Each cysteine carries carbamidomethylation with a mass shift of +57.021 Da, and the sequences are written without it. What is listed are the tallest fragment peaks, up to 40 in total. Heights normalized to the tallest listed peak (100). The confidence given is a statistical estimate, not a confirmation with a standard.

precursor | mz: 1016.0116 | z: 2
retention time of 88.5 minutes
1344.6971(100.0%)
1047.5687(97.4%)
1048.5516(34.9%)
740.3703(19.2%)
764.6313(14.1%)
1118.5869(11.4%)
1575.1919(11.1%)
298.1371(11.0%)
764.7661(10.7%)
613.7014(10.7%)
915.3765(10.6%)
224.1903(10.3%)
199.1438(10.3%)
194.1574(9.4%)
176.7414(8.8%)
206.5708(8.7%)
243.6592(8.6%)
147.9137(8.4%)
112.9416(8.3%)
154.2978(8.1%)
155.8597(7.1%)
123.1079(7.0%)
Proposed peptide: VVDTGSQPEAPPLPAAYYR
Reliability: 0.90
Mods: none
Chemical formula: C92H139N23O29
Calculated mass: 2030.0109 Da
Matched intensity: 58%
Bonds covered: 5 of 18
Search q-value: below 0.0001
Stretches of unproven order: D3-Q7, P8-E9, P11-L13, P14-R19
Explained peaks: [(199.1438, "b_2"), (298.1371, "internal PEA"), (740.3703, "y_6"), (1047.5687, "y_9"), (1118.5869, "y_10"), (1344.6971, "y_12")]

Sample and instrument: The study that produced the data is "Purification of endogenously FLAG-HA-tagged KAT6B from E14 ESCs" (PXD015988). Sample species: Mus musculus. Conditions of this sample: strain: E14 embryonic stem cells; material: nuclear extract; genotype: endogenous N-terminal FLAG-HA-tagged Kat6b; treatment: FLAG affinity purification, bait KAT6B; extract: anti-FLAG pull-down eluate, in-gel trypsin digest. Digestion was done with trypsin. Instrument: Orbitrap Fusion Lumos (fragmentation by HCD).